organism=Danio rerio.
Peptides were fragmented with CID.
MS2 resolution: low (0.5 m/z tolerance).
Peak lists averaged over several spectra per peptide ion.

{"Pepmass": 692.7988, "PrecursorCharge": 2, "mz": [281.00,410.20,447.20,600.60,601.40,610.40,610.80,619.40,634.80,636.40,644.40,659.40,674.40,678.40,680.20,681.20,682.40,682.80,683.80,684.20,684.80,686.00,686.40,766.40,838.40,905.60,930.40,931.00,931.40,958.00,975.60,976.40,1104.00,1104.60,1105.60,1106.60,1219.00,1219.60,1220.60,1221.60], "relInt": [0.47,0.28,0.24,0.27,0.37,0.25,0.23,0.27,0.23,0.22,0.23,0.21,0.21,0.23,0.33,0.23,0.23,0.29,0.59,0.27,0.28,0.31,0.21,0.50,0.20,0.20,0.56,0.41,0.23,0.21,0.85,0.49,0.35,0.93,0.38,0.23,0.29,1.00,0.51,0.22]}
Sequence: (+42.01)-AGEFTADQIEDF, 0.90
Modified residues: acetylation on the N-terminus; Theoretical neutral mass: 1383.5830 Da; Intensity explained: 49%
Marked peaks: 1219.60 b11, 1104.60 b10, 975.60 b9, 683.80 prec-H2O^2, 1220.60 b11 13C, 766.40 y6, 976.40 b9 13C, 281.00 y2, 1105.60 b10 13C, 601.40 b6-H2O, 410.20 y3, 619.40 b6, 447.20 b4